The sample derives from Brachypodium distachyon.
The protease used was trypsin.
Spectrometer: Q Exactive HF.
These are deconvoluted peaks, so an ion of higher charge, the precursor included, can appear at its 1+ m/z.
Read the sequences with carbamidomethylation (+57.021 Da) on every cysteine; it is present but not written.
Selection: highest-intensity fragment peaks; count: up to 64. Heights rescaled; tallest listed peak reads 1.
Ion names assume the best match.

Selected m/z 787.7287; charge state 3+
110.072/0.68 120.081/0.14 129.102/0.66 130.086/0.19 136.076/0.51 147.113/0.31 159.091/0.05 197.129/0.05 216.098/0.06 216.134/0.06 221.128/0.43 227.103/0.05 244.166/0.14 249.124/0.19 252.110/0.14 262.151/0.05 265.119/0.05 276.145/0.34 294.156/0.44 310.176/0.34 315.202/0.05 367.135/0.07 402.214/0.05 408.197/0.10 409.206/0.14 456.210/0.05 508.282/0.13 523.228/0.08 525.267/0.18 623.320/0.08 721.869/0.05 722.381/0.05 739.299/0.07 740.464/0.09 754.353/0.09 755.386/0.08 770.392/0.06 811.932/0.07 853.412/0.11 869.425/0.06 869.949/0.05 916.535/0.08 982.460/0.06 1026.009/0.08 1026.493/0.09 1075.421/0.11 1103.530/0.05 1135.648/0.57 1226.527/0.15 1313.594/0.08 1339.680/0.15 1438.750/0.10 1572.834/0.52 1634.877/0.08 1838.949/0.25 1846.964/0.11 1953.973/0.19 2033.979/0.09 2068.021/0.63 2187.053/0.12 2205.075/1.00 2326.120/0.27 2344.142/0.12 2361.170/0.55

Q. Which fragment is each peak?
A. y1 = 147.113 | y2 = 310.176 | y4 = 525.267 | y9 = 1135.648 | y14^2 = 811.932 | y16 = 1838.949 | y17 = 1953.973 | y18 = 2068.021 | y19 = 2205.075 | b3 = 294.156 | b4 = 408.197 | b5 = 523.228 | b7 = 739.299 | b12 = 1226.527 | b16^2 = 869.425 | b19^2 = 1026.493 | y1-NH3 = 130.086 | y18-NH3^2 = 1026.009 | y19-H2O = 2187.053 | b3-H2O = 276.145 | b19-H2O = 2033.979 | a2 = 129.102 | prec = 2361.170 | internal-SQ = 216.098 | internal-HN = 252.110 | internal-HND = 367.135 | H immonium = 110.072 | Y immonium = 136.076

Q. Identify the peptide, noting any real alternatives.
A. {"GVHNDTDLTASDLRELVSQYK": "almost certain, 99%"}

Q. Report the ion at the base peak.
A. Assignment for m/z 2205.075: y19, i.e. the last 19 residues (HNDTDLTASDLRELVSQYK), charge 1+.

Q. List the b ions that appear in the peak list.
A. b3, b4, b5, b7, b12, b16 and b19.

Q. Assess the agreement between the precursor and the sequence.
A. The calculated m/z is 787.7275, so the error is +1.5 ppm.